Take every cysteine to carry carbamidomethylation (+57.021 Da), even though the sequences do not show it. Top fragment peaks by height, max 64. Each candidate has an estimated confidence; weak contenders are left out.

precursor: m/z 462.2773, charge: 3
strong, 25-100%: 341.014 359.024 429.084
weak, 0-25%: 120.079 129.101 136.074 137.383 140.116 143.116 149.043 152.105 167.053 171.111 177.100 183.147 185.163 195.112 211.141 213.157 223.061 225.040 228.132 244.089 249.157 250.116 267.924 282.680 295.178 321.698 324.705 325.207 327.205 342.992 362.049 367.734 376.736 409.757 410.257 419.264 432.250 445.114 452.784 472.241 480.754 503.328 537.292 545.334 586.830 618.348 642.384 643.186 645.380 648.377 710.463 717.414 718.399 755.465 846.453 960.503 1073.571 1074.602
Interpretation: VLVLNEVDKLSR
Match confidence: probable
Elemental formula: C61H109N17O19
Backbone bonds with an ion: 7 of 11
Observed mass: 1383.810 Da
Ions assigned:
  185.163 a2
  213.157 b2
  472.241 y8-NH3²⁺
  480.754 y8²⁺
  503.328 y4
  537.292 y9²⁺
  586.830 y10²⁺
  618.348 y5
  717.414 y6
  846.453 y7
  960.503 y8
  1073.571 y9

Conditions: RNA-centric pull-down of plant proteins with RNA fragment baits; proteomic LC-MS/MS on an Orbitrap Exploris 480. Experimental condition: organism: Nicotiana benthamiana. Proteolysis was carried out with trypsin. Data were collected with HCD fragmentation on Orbitrap Exploris 480.